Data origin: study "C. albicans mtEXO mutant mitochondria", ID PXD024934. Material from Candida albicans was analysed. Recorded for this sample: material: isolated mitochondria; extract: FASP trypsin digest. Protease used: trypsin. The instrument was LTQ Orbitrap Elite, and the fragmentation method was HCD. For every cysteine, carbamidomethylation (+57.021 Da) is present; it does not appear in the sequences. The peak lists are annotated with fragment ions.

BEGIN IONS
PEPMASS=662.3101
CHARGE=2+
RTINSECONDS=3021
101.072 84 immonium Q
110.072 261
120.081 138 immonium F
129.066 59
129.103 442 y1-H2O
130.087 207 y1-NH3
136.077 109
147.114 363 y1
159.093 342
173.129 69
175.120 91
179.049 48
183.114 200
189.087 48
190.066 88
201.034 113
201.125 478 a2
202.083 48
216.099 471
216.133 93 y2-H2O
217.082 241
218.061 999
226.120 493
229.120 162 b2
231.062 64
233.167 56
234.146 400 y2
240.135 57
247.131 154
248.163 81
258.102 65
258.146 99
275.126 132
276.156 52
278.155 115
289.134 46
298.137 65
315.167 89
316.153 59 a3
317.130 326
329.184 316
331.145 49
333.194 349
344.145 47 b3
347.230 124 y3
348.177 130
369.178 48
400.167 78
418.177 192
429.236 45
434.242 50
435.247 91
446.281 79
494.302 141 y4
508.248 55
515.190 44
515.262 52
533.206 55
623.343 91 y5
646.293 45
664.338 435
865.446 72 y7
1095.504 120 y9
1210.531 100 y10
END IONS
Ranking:
- LDDDNQEFISK (99%)
PTMs: none
Molecular formula: C56H86N14O23
Monoisotopic mass: 1322.5990 Da
Mass error: +5.0 ppm
Bond coverage: 9 of 10
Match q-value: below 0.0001
Organism: Candida albicans
Measured neutral mass: 1322.606 Da